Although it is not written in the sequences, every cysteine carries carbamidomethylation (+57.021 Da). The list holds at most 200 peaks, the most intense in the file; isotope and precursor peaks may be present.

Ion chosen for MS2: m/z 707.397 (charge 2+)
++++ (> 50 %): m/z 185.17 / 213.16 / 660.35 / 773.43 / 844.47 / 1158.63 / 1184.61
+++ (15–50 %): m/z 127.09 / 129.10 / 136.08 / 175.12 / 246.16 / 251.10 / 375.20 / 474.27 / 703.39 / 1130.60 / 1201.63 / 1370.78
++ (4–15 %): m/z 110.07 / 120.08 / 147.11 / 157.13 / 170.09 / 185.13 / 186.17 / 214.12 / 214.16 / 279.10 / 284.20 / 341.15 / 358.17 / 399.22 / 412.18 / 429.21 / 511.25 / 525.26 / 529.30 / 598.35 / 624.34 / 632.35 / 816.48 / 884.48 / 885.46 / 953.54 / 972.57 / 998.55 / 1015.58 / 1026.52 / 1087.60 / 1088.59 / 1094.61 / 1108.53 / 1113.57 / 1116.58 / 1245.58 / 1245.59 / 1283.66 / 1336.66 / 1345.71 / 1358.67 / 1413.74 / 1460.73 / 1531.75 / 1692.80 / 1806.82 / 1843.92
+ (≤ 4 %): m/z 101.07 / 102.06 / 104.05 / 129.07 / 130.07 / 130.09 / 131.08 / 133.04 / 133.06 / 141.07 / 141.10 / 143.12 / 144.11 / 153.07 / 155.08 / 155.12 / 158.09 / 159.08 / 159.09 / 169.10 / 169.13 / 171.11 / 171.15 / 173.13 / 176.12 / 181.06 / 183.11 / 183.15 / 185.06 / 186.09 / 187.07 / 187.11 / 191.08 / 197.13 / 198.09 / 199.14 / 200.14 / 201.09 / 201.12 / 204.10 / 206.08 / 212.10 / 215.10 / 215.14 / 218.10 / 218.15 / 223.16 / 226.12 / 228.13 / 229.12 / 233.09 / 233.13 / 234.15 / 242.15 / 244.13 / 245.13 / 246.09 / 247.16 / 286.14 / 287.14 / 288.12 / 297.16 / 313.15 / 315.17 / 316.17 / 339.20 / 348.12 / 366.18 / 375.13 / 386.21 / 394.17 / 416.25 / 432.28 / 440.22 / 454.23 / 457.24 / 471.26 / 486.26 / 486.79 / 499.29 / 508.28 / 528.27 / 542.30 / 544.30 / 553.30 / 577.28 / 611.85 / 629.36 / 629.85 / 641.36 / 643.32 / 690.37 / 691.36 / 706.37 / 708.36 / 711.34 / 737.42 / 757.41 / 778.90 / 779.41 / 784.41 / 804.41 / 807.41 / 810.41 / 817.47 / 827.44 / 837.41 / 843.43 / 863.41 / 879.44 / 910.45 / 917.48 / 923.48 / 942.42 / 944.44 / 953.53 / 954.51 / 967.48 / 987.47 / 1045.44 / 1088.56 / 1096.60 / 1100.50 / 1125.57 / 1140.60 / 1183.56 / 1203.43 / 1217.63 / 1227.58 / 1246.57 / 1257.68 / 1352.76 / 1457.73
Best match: IVADK[+43.0058]AIWVEAR
Reliability: 0.90
Not ruled out: -
Formula: C64H104N18O18; Explained intensity: 54%; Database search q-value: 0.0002; Observed mass: 1412.779 Da; Order taken from the database: I1-V2
Ions assigned: 102.06 = imm. E, 143.12 = int VA-CO, 157.13 = int AI-CO, 158.09 = y1-NH3, 159.08 = int AD-CO, 159.09 = imm. W, 171.11 = int VA, 175.12 = y1, 176.12 = y1 M+1, 185.13 = int AI, 185.17 = a2, 186.17 = a2 M+1, 187.07 = int AD, 201.09 = int EA, 201.12 = int VE-CO, 213.16 = b2, 214.16 = b2 M+1, 229.12 = int VE, 246.16 = y2, 247.16 = y2 M+1, 284.20 = b3, 286.14 = int VAD, 287.14 = int DK[+43.0058], 358.17 = y3-NH3, 375.20 = y3, 399.22 = b4, 429.21 = int ADK[+43.0058]A, 457.24 = y4-NH3, 471.26 = int DK[+43.0058]AI, 474.27 = y4, 499.29 = y8-H2O^2, 553.30 = b5-NH3, 624.34 = b6-NH3, 641.36 = b6, 643.32 = y5-NH3, 660.35 = y5, 737.42 = b7-NH3, 773.43 = y6, 827.44 = y7-NH3, 844.47 = y7, 998.55 = y8-NH3, 1015.58 = y8, 1113.57 = y9-NH3, 1130.60 = y9, 1184.61 = y10-NH3, 1201.63 = y10

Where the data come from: organism=Enterobacter cloacae. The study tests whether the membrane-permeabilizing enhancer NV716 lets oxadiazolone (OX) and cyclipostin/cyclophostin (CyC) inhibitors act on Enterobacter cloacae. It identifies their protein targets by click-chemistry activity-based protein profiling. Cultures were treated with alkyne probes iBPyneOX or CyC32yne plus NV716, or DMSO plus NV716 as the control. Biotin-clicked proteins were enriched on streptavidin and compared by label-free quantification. Experimental condition: strain: ATCC 23355; material: cell lysate; extract: streptavidin enrichment of click-labelled proteins. Peptides were produced with trypsin as the protease. Tandem mass spectra were obtained on Q Exactive Plus. Note that fragments of known charge are reported as if singly charged.